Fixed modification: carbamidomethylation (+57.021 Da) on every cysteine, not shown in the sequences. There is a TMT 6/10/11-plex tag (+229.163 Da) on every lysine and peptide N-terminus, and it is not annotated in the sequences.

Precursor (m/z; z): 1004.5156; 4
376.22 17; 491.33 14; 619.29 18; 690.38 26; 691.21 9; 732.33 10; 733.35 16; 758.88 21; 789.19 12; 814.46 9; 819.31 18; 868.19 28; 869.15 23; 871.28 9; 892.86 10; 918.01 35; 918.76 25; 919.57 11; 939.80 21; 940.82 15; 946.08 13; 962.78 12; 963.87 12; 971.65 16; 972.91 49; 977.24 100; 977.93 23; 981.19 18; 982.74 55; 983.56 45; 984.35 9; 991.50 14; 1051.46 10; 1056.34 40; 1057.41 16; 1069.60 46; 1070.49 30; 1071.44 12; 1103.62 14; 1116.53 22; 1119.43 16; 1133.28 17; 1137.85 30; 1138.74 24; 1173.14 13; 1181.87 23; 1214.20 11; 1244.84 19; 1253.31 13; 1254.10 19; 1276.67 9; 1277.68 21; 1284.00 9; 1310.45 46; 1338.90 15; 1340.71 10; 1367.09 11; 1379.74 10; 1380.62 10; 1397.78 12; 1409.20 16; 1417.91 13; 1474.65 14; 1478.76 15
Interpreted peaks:
  376.22 y1 +K
  491.33 y2 +D
  619.29 y3 +Q
  690.38 y4 +A
  819.31 y5 +E
  1069.60 y7 +SY
  1340.71 y10 +GTI
  1397.78 y11 +G
  1254.10 y22^2+
  918.01 b16^2+
  1056.34 b18^2+ +EF
  1137.85 b19^2+ +Y
  1253.31 b22^2+ +SGS
  1367.09 b25^2+ +LGG
  1051.46 y7-18
  1379.74 y11-18
  982.74 b17^2+ or y6
  691.21 y4 13C
  1070.49 y7 13C
  1380.62 y11-18 13C
Best candidate: LQLVAQSGGQHCAGVVEFYSGSLGGTISYEAQDK
Estimated confidence: firm
Molecular formula: C170[13C]8H278N44[15N]2O57S; Calculated monoisotopic mass: 4014.0199 Da; Error: +3.3 ppm; Bond coverage: 14 of 33; Measured neutral mass: 4014.033 Da; Order taken from the database: L1-C12, A13-V16, E17-F18, S20-S22, T26-I27, S28-Y29

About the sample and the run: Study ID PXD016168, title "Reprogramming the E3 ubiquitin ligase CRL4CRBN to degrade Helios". Species of origin: Homo sapiens. Sample conditions: run type: fraction series; strain: Jurkat; material: cells; health: T-cell acute lymphoblastic leukemia cell line; time: 4 hours; tmt channels: vehicle (DMSO) x3, ALV1 1 µM, ALV2 1 µM; fraction: 2. The protease here was trypsin. Mass spectrometer: Orbitrap Fusion Lumos. Fragmentation method: CID. Fragment m/z values are accurate only to about 0.5.